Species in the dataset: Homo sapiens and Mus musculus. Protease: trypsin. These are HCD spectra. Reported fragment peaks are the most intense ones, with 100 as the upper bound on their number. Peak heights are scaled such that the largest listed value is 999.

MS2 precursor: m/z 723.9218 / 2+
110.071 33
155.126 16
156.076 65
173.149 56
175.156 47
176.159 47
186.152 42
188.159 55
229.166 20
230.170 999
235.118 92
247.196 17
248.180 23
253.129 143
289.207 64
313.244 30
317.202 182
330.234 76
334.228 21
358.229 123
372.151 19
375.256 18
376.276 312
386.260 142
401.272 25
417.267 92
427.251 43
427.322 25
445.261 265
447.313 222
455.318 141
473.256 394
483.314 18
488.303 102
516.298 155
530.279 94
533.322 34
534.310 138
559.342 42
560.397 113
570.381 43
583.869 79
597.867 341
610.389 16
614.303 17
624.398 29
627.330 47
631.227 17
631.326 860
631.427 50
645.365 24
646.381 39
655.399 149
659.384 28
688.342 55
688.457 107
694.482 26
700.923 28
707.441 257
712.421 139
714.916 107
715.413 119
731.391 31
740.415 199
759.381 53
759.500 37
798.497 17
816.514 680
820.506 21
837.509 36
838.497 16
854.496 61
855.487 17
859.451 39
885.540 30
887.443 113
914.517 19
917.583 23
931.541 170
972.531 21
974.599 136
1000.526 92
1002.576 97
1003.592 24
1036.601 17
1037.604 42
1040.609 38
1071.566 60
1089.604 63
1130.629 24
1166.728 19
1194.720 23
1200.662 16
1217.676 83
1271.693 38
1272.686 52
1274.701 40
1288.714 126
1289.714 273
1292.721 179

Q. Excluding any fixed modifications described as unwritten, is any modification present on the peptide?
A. Yes, report a TMT 6/10/11-plex tag on the N-terminus, deamidation on N4 and a TMT 6/10/11-plex tag on K11.

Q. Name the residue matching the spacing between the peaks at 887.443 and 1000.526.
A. The observed gap, 113.083, agrees with the residue mass of leucine or isoleucine (L/I), 113.084.

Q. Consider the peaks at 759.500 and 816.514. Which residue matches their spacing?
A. The match is glycine (G): gap 57.014, residue mass 57.021.

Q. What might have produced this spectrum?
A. (tmt)-SQAN(deam)GAGALAK(tmt), 0.99

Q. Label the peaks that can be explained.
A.
  376.276 y1
  447.313 y2
  560.397 y3
  688.457 y5
  759.500 y6
  816.514 y7
  931.541 y8
  1002.576 y9
  1130.629 y10
  317.202 b1
  445.261 b2
  516.298 b3
  631.326 b4
  688.342 b5
  759.381 b6
  887.443 b8
  1000.526 b9
  1071.566 b10
  914.517 y8-NH3
  427.251 b2-H2O
  614.303 b4-NH3
  289.207 a1
  417.267 a2
  488.303 a3
  731.391 a6
  859.451 a8
  972.531 a9
  714.916 parent-H2O++
  715.413 parent-NH3++
  372.151 int(QAN(deam)G)
  230.170 cleaved tag

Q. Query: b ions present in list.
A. b1, b2, b3, b4, b5, b6, b8, b9 and b10.

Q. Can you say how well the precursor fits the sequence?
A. Expected m/z 723.9195; deviation +3.2 ppm.

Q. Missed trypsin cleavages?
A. Missed sites: 0.

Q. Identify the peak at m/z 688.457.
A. The peak at m/z 688.457 is assigned to y5, which represents the last 5 residues (GALAK), charge 1+.